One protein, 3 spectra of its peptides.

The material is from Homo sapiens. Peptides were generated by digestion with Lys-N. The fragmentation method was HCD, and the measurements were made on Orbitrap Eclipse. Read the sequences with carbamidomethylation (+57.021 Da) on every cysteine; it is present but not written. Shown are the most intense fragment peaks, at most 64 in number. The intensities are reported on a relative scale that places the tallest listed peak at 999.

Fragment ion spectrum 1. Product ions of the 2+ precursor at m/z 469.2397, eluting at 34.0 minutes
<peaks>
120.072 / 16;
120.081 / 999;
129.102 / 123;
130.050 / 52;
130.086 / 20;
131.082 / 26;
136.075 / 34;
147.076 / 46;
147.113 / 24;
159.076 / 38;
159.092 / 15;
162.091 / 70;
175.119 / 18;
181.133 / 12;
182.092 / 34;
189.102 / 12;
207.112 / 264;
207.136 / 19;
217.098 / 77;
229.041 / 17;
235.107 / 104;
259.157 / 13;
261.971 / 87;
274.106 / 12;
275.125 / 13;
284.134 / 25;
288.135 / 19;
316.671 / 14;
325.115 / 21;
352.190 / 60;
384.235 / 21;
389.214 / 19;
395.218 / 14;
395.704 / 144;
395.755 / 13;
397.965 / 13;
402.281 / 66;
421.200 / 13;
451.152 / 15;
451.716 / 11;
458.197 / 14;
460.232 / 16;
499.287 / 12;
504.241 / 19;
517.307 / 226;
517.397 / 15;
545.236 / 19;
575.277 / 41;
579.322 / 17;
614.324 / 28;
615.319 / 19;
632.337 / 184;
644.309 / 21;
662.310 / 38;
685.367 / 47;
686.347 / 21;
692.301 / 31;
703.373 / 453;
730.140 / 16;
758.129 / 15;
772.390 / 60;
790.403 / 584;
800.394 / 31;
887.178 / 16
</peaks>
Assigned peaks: y1 +K at 147.113, y3 +RV at 402.281, y4 +D at 517.307, y4^2+ at 259.157, y5 +D at 632.337, y5^2+ at 316.671, y6 +A at 703.373, y6^2+ at 352.190, y7 +S at 790.403, y7^2+ at 395.704, b2 +FS at 235.107, b6 at 692.301, y1-H2O at 129.102, y1-NH3 at 130.086, y5-H2O at 614.324, y6-H2O at 685.367, y6-NH3 at 686.347, y7-H2O at 772.390, b2-H2O at 217.098, b3-H2O at 288.135, a2 at 207.112, precursor-H2O^2+ at 460.232, int(SA-CO) at 131.082, int(SA) at 159.076, int(ADDR) at 458.197, Imm-F at 120.081
Sequence: FSADDRVK
P(correct): 0.99

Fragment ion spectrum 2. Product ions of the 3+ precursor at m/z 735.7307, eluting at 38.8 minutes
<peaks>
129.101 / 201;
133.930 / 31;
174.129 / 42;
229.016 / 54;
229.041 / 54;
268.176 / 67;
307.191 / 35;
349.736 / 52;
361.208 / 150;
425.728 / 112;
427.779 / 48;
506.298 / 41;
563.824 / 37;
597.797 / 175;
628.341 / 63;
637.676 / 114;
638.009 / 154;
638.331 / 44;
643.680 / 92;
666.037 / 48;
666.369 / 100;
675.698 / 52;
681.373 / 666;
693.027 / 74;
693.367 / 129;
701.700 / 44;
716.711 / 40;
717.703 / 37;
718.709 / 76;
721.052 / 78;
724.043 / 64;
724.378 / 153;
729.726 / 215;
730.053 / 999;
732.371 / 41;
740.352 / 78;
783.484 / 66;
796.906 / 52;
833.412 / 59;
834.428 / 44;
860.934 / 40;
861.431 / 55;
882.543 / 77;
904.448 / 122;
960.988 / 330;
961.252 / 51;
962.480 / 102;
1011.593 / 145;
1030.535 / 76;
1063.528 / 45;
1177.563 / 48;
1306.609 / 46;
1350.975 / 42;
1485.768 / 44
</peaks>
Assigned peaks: y5^2+ at 361.208, y6^2+ +E at 425.728, y9^2+ +NTE at 597.797, y12^2+ +GVE at 740.352, y13^2+ +I at 796.906, y14^2+ +Q at 860.934, y15^2+ +S at 904.448, y16^2+ +L at 960.988, y17^3+ +R at 693.027, b5^2+ at 307.191, b7 +IG at 783.484, b8 +V at 882.543, b9 +E at 1011.593, b9^2+ at 506.298, y6-NH3 at 833.412, y9-NH3 at 1177.563, y10-NH3 at 1306.609, y17-NH3^2+ at 1030.535, b2-NH3 at 268.176, precursor-H2O^3+ at 729.726, precursor-NH3^3+ at 730.053, y17^3+ iso1 at 693.367, y14^2+ iso1 at 861.431
Sequence: KRLSQIGVENTEENRRLY
P(correct): 0.99

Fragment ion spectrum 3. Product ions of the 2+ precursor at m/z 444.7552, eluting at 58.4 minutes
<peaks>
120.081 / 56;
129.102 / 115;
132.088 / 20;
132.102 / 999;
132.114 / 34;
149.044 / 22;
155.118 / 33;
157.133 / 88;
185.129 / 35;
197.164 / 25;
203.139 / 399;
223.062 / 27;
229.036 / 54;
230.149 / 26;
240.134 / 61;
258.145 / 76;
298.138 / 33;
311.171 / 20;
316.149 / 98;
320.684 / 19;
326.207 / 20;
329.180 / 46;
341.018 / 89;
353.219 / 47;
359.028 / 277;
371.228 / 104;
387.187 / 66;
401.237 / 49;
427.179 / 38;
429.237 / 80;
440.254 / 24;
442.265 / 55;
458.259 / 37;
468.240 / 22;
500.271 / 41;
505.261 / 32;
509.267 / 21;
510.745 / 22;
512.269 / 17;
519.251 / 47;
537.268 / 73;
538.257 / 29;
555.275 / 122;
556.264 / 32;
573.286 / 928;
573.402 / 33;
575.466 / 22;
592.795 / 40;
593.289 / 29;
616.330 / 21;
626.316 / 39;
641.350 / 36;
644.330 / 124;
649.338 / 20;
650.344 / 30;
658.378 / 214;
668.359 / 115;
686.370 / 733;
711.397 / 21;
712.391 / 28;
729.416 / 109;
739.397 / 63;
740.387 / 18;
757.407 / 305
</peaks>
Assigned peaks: y1 +L at 132.102, y2 +A at 203.139, b2 +KE at 258.145, b3 +L at 371.228, b4 +S at 458.259, b5 +D at 573.286, b6 +I at 686.370, b7 +A at 757.407, y2-H2O at 185.129, y5-H2O at 500.271, b2-H2O at 240.134, b3-H2O at 353.219, b5-H2O at 555.275, b5-NH3 at 556.264, b6-H2O at 668.359, b7-H2O at 739.397, b7-NH3 at 740.387, a2 at 230.149, a6 at 658.378, a7 at 729.416, int(LSD-H2O) at 298.138, int(LSD) at 316.149, int(SDIA) at 387.187
Sequence: KELSDIAL
P(correct): 0.99

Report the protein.
Fructose-bisphosphate aldolase C (ALDOC, P09972).

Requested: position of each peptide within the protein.
KELSDIAL (14-21), KRLSQIGVENTEENRRLY (42-59), FSADDRVK (64-71).

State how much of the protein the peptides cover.
34 of 364 residues covered (9%).